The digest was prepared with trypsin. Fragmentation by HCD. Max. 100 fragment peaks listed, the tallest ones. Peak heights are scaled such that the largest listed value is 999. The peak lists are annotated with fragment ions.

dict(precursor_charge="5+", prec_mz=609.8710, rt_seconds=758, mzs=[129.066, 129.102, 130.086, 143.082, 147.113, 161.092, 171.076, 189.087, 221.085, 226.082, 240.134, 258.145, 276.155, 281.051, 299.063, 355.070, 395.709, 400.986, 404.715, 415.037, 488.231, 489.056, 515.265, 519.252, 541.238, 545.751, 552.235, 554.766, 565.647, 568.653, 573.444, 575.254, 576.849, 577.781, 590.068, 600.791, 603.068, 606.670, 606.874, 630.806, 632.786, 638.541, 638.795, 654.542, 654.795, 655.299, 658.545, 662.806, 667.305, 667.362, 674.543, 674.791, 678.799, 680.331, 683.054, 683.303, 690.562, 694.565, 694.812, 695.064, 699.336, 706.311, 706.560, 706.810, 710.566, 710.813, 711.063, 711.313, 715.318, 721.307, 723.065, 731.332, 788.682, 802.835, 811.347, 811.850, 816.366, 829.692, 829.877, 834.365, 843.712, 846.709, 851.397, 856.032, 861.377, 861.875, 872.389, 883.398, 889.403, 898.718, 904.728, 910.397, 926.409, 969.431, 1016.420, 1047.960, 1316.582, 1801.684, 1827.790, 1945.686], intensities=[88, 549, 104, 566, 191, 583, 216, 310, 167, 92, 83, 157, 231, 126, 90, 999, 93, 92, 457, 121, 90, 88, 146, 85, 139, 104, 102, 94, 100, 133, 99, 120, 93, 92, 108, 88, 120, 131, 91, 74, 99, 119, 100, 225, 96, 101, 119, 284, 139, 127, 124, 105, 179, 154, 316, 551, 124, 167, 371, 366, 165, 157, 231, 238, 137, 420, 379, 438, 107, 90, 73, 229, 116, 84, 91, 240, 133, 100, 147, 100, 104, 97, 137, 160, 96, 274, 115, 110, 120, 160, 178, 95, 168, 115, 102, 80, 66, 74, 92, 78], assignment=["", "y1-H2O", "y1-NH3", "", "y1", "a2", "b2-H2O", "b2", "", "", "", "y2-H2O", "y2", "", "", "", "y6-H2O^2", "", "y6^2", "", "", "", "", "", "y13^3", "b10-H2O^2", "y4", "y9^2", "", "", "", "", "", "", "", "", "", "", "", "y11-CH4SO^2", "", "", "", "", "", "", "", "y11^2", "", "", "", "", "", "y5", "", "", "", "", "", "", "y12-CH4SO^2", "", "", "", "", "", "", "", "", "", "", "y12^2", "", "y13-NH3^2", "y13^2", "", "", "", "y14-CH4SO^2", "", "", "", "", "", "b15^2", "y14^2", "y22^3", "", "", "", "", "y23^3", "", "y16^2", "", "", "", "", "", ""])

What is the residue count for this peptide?
Its length is 26 residues.

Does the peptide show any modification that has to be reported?
Yes - carbamidomethylation on C14 and oxidation on M23.

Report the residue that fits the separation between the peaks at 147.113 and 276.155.
The peaks are 129.042 apart, matching glutamate (E) with residue mass 129.043.

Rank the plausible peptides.
STQNSFRAESSQTC[+57.0215]HSEQGDKKM[+15.9949]EEK
Confidence: firm, 99%